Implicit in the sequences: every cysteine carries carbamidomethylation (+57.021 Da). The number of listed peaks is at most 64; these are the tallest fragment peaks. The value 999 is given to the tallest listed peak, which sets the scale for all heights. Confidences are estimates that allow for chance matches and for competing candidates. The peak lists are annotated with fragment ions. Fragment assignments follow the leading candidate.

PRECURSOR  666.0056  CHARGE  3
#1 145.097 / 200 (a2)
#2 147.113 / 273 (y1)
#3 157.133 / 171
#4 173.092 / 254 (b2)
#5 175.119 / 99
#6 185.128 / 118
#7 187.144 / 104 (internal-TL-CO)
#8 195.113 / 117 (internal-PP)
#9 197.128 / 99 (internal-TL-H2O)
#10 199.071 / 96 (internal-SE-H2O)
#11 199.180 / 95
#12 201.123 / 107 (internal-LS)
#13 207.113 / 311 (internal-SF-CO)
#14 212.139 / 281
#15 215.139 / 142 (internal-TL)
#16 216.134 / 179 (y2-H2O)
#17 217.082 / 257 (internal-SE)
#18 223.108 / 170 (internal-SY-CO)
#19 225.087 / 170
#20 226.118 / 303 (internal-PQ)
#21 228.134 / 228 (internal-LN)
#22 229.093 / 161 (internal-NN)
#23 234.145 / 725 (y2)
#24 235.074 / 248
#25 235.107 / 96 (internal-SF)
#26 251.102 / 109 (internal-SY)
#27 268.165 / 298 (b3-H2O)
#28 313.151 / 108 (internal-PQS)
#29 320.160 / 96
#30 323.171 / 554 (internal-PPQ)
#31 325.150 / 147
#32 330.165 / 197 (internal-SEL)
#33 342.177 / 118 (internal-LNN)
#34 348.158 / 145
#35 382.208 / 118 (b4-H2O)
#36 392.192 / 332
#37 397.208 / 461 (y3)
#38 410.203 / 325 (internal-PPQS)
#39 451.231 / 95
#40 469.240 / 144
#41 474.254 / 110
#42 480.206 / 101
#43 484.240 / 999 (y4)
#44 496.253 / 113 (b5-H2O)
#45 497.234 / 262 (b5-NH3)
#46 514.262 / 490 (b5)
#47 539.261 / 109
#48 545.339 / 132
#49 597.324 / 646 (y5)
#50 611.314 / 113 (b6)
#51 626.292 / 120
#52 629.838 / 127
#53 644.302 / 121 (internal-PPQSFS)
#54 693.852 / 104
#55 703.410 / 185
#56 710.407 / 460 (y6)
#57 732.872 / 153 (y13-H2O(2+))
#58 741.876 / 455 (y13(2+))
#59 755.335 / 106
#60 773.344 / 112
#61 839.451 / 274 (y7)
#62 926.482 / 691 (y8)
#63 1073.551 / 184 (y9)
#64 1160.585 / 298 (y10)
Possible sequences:
* ATLNNPPQSFSELLSYSK: 0.99
Mods: none
Formula: C89H138N22O30
Theoretical neutral mass: 1994.9949 Da
Precursor error: +0.0 ppm
Explained intensity: 77%
Protein match: Exported protein (VSAL_II0361, B6EQY5)
Protein's organism: Aliivibrio salmonicida
Observed mass: 1994.995 Da
Order not fixed by the main ion series: A1-T2, L3-N5, P7-Q8

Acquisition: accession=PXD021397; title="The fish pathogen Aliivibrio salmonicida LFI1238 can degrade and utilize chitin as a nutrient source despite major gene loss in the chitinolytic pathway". Species of origin: Aliivibrio salmonicida LFI1238. Sample details: strain: LFI1238; medium: minimal medium with 1% beta-chitin as sole carbon source; time: mid-exponential phase. Proteins were proteolysed with trypsin. Fragmentation was carried out by HCD, with Q Exactive as the instrument.